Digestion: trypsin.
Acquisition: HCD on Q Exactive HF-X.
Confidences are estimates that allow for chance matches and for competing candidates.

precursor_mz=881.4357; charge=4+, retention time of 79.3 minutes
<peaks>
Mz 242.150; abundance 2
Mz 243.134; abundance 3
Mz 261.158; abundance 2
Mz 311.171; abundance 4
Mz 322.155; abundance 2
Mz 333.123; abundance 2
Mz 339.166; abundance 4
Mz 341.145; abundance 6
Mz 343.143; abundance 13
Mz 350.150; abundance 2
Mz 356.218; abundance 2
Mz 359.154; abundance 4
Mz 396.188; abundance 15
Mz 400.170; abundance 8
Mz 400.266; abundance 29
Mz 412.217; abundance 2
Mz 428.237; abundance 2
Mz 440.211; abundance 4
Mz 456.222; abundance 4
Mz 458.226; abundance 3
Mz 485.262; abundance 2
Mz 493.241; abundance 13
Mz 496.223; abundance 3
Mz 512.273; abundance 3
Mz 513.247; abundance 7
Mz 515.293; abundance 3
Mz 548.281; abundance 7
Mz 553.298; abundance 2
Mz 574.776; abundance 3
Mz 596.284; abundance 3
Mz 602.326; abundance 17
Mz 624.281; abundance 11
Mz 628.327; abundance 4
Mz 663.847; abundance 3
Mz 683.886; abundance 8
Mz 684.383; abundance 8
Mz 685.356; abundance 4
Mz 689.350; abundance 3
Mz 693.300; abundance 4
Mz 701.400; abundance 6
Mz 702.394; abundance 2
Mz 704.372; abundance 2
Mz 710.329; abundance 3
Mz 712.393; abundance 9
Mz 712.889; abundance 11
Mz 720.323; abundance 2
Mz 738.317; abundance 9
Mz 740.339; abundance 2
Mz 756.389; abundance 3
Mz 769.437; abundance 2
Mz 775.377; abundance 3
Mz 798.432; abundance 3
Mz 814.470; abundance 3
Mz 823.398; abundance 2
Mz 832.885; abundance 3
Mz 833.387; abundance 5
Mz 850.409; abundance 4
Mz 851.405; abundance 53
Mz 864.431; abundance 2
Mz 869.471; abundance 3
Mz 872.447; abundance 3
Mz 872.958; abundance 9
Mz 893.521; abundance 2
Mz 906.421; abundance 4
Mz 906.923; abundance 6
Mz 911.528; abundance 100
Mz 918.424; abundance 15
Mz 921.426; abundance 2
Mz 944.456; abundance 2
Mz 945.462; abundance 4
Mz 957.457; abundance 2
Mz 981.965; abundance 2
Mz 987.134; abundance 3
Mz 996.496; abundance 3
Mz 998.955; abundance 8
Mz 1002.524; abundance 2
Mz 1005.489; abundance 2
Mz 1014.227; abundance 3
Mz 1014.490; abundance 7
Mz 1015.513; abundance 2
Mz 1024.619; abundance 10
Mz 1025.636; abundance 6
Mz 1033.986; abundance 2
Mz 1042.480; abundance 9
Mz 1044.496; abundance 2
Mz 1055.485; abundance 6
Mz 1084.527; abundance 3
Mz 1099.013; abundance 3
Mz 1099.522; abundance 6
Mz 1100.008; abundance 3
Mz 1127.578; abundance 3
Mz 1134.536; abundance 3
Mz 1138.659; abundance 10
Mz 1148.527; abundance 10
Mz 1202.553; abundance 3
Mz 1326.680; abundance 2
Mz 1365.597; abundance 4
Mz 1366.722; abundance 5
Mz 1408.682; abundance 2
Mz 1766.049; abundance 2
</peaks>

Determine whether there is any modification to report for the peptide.
No modification to report.

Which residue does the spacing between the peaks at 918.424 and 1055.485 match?
The separation is 137.061, consistent with histidine (H) at residue mass 137.059.

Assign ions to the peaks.
918.424 = y8, 1055.485 = y9, 1202.553 = y10, 1365.597 = y11, 775.377 = y13++, 832.885 = y14++, 906.421 = y15++, 998.955 = y17++, 1042.480 = y18++, 1099.013 = y19++, 1134.536 = y20++, 359.154 = b3, 458.226 = b4, 628.327 = b6, 1127.578 = b10, 1326.680 = b12, 663.847 = b12++, 341.145 = b3-H2O, 440.211 = b4-H2O, 553.298 = b5-H2O, 996.496 = b9-H2O, 1014.490 = b19-NH3++, 833.387 = y14++ 13C, 906.923 = y15++ 13C, 1099.522 = y19++ 13C

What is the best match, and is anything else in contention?
ETQVLGKEELQALSGQFDAIYFHPSTFHCAR
Confidence in the match: near certain, 99%
Lower-ranked matches: n/a

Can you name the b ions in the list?
b3, b4, b6, b10 and b12.

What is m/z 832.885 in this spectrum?
The peak at m/z 832.885 comes from y14++, that is, the last 14 residues (DAIYFHPSTFHCAR), charge 2+.